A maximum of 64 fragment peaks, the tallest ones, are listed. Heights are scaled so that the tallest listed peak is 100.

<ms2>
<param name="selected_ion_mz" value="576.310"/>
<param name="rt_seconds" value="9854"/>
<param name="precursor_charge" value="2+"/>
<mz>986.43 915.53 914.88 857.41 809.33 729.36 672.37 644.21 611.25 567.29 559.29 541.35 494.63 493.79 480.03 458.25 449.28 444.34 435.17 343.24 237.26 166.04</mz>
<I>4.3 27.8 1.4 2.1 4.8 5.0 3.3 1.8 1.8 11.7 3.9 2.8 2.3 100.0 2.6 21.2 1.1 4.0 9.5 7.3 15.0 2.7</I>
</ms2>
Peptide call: [TMT6plex]-IPTMGWAF
Match confidence: almost certain, 99%
Next best: none found
Molecular formula: C53[13C]4H83N10[15N]O12S
Calculated monoisotopic mass: 1150.6048 Da
Intensity explained: 37%
Cleavages seen: 6 of 7
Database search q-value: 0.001
Source protein: BOS complex subunit TMEM147 (PAPYR_3786, A0ABQ8UTJ4)
Organism: Paratrimastix pyriformis
Observed mass: 1150.605 Da
Assignments:
* 166.04 = y1
* 237.26 = y2
* 343.24 = b1
* 541.35 = b3
* 567.29 = precursor-H2O++
* 611.25 = y5
* 672.37 = b4
* 729.36 = b5
* 809.33 = y7
* 915.53 = b6
* 986.43 = b7

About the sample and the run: The sample material stems from Paratrimastix pyriformis. The peptides result from digestion with trypsin. Precursors were fragmented using CID; instrument: Orbitrap Fusion. Fragment m/z values are accurate only to about 0.5.